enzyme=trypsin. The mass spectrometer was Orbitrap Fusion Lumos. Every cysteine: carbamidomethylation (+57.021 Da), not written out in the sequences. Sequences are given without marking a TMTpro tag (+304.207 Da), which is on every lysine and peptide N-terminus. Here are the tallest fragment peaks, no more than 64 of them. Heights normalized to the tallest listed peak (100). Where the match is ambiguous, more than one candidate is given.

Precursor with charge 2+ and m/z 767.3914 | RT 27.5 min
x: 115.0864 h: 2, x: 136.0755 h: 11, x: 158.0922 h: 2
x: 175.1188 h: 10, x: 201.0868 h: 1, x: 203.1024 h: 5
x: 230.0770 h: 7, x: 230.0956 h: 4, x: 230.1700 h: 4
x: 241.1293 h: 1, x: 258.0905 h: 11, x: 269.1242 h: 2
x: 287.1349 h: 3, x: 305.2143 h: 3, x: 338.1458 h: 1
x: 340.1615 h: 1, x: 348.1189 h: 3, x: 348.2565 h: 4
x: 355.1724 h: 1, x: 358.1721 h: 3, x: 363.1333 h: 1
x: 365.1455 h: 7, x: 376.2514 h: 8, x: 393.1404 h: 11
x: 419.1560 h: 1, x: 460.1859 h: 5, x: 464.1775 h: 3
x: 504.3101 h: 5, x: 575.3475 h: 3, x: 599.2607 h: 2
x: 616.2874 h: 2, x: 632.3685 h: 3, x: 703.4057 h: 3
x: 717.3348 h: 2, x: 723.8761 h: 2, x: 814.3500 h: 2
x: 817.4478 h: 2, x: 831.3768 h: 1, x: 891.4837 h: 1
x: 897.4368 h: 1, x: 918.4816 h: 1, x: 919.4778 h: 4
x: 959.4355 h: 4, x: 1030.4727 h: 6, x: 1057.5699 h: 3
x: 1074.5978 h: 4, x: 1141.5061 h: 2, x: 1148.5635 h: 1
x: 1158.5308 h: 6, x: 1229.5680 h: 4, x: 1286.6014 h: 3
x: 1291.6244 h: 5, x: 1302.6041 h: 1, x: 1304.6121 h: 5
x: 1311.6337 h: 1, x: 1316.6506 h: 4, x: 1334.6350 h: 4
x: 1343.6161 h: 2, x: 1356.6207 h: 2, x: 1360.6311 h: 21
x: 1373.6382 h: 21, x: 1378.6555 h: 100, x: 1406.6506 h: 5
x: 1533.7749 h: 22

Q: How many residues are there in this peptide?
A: The peptide has 12 residues.

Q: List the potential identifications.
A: AQAGANTRPCPS [99%]

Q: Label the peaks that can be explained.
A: 203.10 (y(2)), 305.21 (whole tag), 348.26 (a(1)), 363.13 (y(3)), 376.25 (b(1)), 460.19 (y(4)), 504.31 (b(2)), 575.35 (b(3)), 599.26 (y(5)-NH3), 616.29 (y(5)), 632.37 (b(4)), 703.41 (b(5)), 717.33 (y(6)), 814.35 (y(7)-NH3), 817.45 (b(6)), 831.38 (y(7)), 959.44 (y(9)), 1030.47 (y(10)), 1057.57 (b(8)-NH3), 1074.60 (b(8)), 1141.51 (y(11)-NH3), 1158.53 (y(11)), 1533.77 (precursor)

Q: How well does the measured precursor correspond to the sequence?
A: Theoretical m/z = 767.3918, thus error = -0.5 ppm.

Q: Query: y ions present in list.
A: y2, y3, y4, y5, y6, y7, y9, y10 and y11.

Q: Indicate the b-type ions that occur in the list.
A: b1, b2, b3, b4, b5, b6 and b8.

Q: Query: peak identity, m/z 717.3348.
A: The signal at m/z 717.3348 corresponds to y(6), namely the last 6 residues (TRPCPS), charge 1+.